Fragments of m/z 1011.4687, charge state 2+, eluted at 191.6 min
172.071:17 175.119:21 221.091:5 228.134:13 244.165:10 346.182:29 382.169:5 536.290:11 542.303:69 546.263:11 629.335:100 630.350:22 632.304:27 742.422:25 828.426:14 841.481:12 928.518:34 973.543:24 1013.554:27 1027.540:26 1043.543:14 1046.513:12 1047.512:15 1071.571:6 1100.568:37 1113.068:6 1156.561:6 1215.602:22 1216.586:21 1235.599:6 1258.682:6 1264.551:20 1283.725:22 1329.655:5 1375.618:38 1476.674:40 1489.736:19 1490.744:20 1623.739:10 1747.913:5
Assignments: {"y1 +R": 175.119, "y3 +GN": 346.182, "y5 +PV": 542.303, "y6 +S": 629.335, "y7 +I": 742.422, "y8 +V": 841.481, "y9 +S": 928.518, "y10 +N[Deamidated]": 1043.543, "y11 +G": 1100.568, "y12 +D": 1215.602, "y13 +C[Carbamidomethyl]": 1375.618, "y14 +T": 1476.674, "y15 +F": 1623.739, "b2 +GN": 172.071, "b5 +LNF": 546.263, "b4-NH3": 382.169, "internal NL": 228.134}
Shortlist: {"GNLNFTC[Carbamidomethyl]DGN[Deamidated]SVISPVGNR": "99%"}
Intensity explained: 60%; Bonds covered: 14 of 18; Protein: Periodic tryptophan protein 2 homolog (PWP2, Q15269); Organism: Homo sapiens

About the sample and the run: Biological source: Homo sapiens. Sample conditions: strain: K562; treatment: none (nuclear proteome); extract: nuclear extract, FASP digest; method: label-free, SAX fractionation; fraction: SAX pH 11. The protease used was trypsin. Precursors were fragmented using HCD.